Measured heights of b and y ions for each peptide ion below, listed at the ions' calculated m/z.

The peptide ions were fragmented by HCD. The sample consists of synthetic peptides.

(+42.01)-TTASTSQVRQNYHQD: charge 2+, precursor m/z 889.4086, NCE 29
245.113 50 b2+
262.103 300 y2+
316.150 370 b3+
399.162 759 y3+
403.182 160 b4+
504.230 40 b5+
551.778 10 b10++
562.226 130 y4+
591.262 40 b6+
594.281 30 y9++
608.799 60 b11++
637.797 90 y10++
676.269 80 y5+
688.321 110 y11++
690.331 140 b12++
719.321 30 b7+
731.837 170 y12++
758.861 869 b13++
767.356 460 y13++
804.327 50 y6+
817.880 260 y14++
818.389 200 b8+
822.890 999 b14++
960.428 310 y7+
974.490 140 b9+
1059.497 150 y8+
1102.549 100 b10+
1187.555 90 y9+
1216.592 210 b11+
1274.587 190 y10+
1375.635 120 y11+
1379.655 619 b12+
1462.667 160 y12+
1516.714 190 b13+
1533.704 30 y13+

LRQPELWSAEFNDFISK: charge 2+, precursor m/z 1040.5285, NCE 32
147.113 160 y1+
234.145 999 y2+
270.192 180 b2+
347.229 360 y3+
398.251 200 b3+
494.297 470 y4+
495.304 50 b4+
541.293 10 b9++
605.814 100 b10++
609.324 140 y5+
624.346 230 b5+
679.349 80 b11++
723.367 130 y6+
736.370 50 b12++
737.430 310 b6+
793.884 440 b13++
841.907 10 y14++
867.418 170 b14++
870.436 170 y7+
905.936 10 y15++
923.510 490 b7+
923.960 70 b15++
967.476 50 b16++
999.478 100 y8+
1010.542 180 b8+
1070.515 70 y9+
1081.579 260 b9+
1157.547 150 y10+
1210.621 430 b10+
1343.627 80 y11+
1357.690 130 b11+
1456.711 40 y12+
1471.733 90 b12+
1586.760 310 b13+
1682.806 20 y14+
1733.828 110 b14+
1846.912 80 b15+

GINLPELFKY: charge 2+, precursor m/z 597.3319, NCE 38
171.113 519 b2+
182.081 70 y1+
285.156 999 b3+
310.176 460 y2+
398.240 40 b4+
398.716 90 y6++
457.245 200 y3+
570.329 120 y4+
699.371 40 y5+
796.424 470 y6+
909.508 60 y7+
1023.551 60 y8+

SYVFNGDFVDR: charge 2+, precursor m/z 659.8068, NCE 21
175.119 40 y1+
251.103 819 b2+
290.146 80 y2+
350.171 599 b3+
389.214 50 y3+
485.225 60 y8++
497.239 110 b4+
534.759 470 y9++
536.283 90 y4+
611.282 50 b5+
616.291 40 y10++
651.310 220 y5+
708.331 330 y6+
783.331 20 b7+
822.374 500 y7+
969.442 999 y8+
1068.511 410 y9+